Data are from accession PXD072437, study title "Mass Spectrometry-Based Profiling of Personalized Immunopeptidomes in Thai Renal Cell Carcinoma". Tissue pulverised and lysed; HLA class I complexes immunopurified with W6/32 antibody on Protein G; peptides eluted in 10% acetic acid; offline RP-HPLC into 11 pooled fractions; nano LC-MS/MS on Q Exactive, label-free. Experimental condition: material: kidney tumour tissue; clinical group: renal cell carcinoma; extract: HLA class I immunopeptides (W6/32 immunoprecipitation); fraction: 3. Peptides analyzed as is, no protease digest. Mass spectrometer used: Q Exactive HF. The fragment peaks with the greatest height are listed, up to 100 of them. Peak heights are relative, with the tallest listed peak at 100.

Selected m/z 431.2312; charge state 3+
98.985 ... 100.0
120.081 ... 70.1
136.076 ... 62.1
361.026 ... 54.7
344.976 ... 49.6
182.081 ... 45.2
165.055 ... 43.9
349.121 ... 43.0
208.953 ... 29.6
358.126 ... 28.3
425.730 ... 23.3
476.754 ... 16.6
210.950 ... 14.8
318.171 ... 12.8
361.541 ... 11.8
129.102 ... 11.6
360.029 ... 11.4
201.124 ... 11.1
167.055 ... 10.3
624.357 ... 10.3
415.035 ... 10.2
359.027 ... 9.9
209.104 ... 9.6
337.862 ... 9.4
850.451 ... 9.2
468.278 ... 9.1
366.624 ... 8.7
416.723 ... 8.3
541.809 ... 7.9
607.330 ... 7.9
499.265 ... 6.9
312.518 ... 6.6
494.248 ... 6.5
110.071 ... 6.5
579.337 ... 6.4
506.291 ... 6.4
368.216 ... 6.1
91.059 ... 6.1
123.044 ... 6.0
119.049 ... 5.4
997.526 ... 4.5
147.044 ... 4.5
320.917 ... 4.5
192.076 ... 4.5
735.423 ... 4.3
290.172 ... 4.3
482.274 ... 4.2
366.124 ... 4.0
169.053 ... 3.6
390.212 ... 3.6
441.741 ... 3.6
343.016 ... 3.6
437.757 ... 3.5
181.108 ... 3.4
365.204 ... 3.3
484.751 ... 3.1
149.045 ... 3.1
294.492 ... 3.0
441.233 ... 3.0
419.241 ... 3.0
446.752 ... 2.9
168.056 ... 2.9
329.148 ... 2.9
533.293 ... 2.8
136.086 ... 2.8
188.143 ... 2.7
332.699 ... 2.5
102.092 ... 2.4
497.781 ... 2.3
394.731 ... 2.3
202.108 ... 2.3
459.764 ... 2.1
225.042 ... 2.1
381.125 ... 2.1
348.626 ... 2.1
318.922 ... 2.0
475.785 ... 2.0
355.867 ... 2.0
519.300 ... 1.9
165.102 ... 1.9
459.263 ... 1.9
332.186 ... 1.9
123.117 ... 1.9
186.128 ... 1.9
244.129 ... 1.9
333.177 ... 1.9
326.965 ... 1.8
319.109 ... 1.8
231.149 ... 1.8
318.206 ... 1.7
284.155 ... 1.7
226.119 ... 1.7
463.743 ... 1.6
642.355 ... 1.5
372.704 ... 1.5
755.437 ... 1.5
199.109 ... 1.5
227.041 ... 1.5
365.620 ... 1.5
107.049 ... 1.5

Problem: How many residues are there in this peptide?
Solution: 10 residues.

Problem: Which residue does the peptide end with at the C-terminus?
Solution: Tyrosine, symbol Y.

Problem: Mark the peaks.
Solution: 110.071 (immonium H), 120.081 (immonium F), 136.076 (immonium Y), 181.108 (a2+), 182.081 (y1+), 209.104 (b2+), 329.148 (y2+), 365.204 (b3+), 368.216 (b6++), 416.723 (b7-H2O++), 425.730 (b7++), 482.274 (b8++), 494.248 (b4+), 533.293 (y8-H2O++), 579.337 (a5+), 607.330 (b5+), 735.423 (b6+), 850.451 (b7+)

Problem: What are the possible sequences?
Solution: AHREIKDIFY [confident]